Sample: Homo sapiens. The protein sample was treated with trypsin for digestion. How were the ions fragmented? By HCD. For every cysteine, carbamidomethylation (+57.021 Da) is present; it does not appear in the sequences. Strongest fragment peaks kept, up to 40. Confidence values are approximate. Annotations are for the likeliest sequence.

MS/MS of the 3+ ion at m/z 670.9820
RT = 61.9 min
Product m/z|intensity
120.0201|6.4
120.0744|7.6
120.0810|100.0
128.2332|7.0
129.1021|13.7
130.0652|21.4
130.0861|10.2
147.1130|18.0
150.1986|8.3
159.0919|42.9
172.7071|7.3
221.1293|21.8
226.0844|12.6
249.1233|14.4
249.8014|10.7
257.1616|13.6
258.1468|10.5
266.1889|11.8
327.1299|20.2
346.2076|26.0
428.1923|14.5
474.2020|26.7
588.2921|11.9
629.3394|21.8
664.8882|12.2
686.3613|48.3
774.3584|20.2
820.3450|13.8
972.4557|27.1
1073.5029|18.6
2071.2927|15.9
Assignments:
147.1130  y1 +K
346.2076  y3 +AQ
629.3394  y5 +PW
686.3613  y6 +G
972.4557  y9 +GDN
1073.5029  y10 +T
129.1021  y1-H2O
130.0861  y1-NH3
257.1616  y2-H2O
258.1468  y2-NH3
226.0844  b2-H2O
327.1299  b3-H2O
474.2020  b4-H2O
221.1293  int TF-CO
249.1233  int TF
120.0810  F immonium
159.0919  W immonium
Candidates, best first:
1) ENTFLWFTGDNGPWAQK [90%]
Molecular formula: C94H127N23O27; Precursor error: -1.5 ppm; Bonds covered: 6 of 16; Organism: Homo sapiens; Order taken from the database: E1-F7, G9-N11, P13-W14, A15-Q16